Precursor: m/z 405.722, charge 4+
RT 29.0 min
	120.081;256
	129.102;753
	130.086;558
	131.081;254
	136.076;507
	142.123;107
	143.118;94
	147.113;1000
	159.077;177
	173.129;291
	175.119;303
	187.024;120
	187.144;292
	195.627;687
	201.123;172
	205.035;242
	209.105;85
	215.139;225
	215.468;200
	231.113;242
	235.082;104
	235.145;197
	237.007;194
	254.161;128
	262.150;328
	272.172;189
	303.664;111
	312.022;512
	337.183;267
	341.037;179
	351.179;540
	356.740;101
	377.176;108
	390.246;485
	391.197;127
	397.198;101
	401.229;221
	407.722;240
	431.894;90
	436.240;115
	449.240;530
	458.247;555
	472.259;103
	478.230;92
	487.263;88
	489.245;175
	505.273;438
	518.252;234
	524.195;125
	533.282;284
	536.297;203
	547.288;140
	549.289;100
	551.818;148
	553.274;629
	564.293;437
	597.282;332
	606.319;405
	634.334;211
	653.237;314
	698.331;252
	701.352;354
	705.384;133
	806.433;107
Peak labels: y1 147.113 | y5 606.319 | y5^2 303.664 | y6 705.384 | y7 806.433 | b2 254.161 | b3 401.229 | b4 564.293 | b5 701.352 | b5^2 351.179 | b6^2 407.722 | b7^2 458.247 | y1-H2O 129.102 | y1-NH3 130.086 | b7-H2O^2 449.240 | a4 536.297 | imm. F 120.081 | imm. Y 136.076
Candidate: RPFYHLTVSDSR[Methyl]K [0.55]; RPFYHLTVSD[Methyl]SRK [0.40]
The doubt is over which residue is modified.
Precursor neutral mass: 1618.859 Da

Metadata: The protein sample was treated with trypsin for digestion. For these measurements the instrument was Q Exactive HF-X and fragmentation was done by HCD.